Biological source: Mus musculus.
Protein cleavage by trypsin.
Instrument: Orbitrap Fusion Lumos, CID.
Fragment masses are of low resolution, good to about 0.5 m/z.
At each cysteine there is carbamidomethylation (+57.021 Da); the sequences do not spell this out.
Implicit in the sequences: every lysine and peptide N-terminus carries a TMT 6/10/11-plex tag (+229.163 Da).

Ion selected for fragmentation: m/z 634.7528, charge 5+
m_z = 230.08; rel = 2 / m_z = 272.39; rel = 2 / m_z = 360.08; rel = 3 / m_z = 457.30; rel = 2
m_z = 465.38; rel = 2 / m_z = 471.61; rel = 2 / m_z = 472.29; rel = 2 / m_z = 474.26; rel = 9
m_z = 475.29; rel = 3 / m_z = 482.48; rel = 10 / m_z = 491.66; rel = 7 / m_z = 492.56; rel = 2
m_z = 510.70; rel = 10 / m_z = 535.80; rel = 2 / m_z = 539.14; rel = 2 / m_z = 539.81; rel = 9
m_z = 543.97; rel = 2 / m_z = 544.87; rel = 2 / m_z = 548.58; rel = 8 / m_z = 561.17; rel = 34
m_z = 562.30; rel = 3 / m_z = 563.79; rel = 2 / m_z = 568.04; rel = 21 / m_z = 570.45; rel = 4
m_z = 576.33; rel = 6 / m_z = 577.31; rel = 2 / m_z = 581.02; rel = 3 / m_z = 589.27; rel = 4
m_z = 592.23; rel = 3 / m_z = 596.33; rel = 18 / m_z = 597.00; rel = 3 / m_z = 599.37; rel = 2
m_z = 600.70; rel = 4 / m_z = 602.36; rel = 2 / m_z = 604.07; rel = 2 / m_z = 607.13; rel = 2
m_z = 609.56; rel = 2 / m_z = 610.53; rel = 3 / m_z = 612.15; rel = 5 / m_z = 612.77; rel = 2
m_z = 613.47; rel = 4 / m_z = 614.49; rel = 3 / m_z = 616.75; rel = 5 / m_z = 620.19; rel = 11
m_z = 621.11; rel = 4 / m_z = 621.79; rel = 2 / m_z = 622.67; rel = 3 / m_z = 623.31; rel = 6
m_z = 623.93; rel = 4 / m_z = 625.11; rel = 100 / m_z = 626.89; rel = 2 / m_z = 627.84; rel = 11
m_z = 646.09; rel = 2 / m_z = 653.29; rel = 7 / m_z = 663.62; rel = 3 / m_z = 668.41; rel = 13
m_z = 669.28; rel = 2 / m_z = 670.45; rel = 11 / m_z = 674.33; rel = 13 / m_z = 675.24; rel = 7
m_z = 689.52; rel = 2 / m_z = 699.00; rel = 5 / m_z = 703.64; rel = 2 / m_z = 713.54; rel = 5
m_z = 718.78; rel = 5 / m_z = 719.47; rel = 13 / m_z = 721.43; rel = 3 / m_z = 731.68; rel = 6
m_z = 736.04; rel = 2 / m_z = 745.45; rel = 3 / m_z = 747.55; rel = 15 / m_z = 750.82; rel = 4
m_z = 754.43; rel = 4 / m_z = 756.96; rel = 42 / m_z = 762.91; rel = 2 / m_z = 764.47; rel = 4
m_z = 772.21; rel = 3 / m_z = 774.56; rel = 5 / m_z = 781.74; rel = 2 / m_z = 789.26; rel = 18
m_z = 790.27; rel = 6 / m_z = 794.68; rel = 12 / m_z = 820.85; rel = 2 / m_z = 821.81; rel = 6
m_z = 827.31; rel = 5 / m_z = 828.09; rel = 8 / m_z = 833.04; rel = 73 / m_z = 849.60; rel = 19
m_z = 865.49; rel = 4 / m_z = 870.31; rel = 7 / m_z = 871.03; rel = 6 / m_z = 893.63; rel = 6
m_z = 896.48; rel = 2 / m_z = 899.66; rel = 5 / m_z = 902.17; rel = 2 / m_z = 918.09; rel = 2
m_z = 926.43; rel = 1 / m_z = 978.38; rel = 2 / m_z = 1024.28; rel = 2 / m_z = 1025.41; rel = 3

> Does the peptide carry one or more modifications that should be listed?
No.

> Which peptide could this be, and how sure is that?
FAQLCEKHGILRENIIDLSNANR
Probability: 0.99

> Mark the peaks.
y3 360.08
y4 474.26
y5 561.17
y6 674.33
y7 789.26
y13^2 764.47
y16^2 918.09
b3 576.33
b4 689.52
b6 978.38
b7^2 668.41
b14^3 719.47
b15^3 756.96
b16^3 794.68
b17^3 833.04
y15^2 or b5 849.60
y4+i 475.29
y5+i 562.30
b3+i 577.31
y6+i 675.24
y7+i 790.27

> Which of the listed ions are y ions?
y3, y4, y5, y6, y7, y13 and y16.

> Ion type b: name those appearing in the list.
b3, b4, b6, b7, b14, b15, b16 and b17.

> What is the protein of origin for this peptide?
Major urinary protein 1 (Mup1, P11588), residues 152 to 174; number of other genes with the same peptide: 1.

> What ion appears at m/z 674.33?
That peak, m/z 674.33, is y6: the last 6 residues (LSNANR), charge 1+.